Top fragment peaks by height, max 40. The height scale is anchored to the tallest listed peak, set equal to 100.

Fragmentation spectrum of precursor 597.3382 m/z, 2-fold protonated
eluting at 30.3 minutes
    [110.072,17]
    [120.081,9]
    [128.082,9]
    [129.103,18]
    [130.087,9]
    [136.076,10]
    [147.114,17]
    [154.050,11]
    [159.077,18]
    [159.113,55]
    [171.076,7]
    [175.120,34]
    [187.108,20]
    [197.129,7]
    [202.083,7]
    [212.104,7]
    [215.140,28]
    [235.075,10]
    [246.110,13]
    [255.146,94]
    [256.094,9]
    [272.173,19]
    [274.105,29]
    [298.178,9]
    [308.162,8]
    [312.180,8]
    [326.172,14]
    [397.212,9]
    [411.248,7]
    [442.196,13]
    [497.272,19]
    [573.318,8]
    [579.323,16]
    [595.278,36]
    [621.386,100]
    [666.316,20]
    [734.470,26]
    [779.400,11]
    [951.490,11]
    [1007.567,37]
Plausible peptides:
* SVSE[Carbamidomethyl]LPIVHR	75%
Precursor neutral mass: 1192.662 Da
Explained peaks:
110.07 → H immonium
159.11 → a2
175.12 → y1
187.11 → b2
312.18 → y2
397.21 → E[Carbamidomethyl]LP internal
411.25 → y3
442.20 → b4-H2O
621.39 → y5
734.47 → y6
1007.57 → y8

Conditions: Sampled organism(s): Homo sapiens. Digestion: trypsin. Mass spectrometer Q Exactive, fragmentation HCD.